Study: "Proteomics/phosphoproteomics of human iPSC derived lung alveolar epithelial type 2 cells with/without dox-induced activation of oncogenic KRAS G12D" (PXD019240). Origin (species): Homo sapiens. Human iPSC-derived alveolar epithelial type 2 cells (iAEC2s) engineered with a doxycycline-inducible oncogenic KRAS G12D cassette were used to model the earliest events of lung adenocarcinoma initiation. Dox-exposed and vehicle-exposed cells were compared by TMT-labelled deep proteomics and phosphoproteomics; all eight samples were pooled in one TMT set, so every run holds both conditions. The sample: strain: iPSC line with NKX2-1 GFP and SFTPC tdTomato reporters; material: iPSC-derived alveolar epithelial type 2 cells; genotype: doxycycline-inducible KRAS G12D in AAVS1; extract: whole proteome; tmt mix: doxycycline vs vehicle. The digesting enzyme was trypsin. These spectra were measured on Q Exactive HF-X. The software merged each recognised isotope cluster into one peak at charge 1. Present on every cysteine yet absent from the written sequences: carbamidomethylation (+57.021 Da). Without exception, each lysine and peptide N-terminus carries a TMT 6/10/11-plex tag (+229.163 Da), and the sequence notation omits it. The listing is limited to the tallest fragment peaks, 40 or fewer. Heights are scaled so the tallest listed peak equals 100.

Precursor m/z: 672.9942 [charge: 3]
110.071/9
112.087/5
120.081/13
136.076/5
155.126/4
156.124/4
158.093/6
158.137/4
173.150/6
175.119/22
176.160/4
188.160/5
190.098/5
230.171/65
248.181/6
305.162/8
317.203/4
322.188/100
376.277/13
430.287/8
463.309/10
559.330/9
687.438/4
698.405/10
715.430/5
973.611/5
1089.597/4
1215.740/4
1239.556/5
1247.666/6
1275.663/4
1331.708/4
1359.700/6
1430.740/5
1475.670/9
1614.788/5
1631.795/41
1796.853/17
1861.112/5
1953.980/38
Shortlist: {"SLERPMSSASM(ox)ASDFR": 0.80, "SLERPM(ox)SSASMASDFR": 0.05}
Same sequence; the site is what is uncertain.
Protein match: Sorbin and SH3 domain-containing protein 2 (SORBS2, O94875)
Peak annotations for the first candidate: 175.119 -> y1 | 322.188 -> y2 | 317.203 -> b1 | 430.287 -> b2 | 559.330 -> b3 | 715.430 -> b4 | 1275.663 -> b10 | 158.093 -> y1-17 | 305.162 -> y2-17 | 698.405 -> b4-17 | 1631.795 -> b14-64 | 687.438 -> a4 | 1247.666 -> a10 | 112.087 -> imm R-17 | 120.081 -> imm F | 230.171 -> intact tag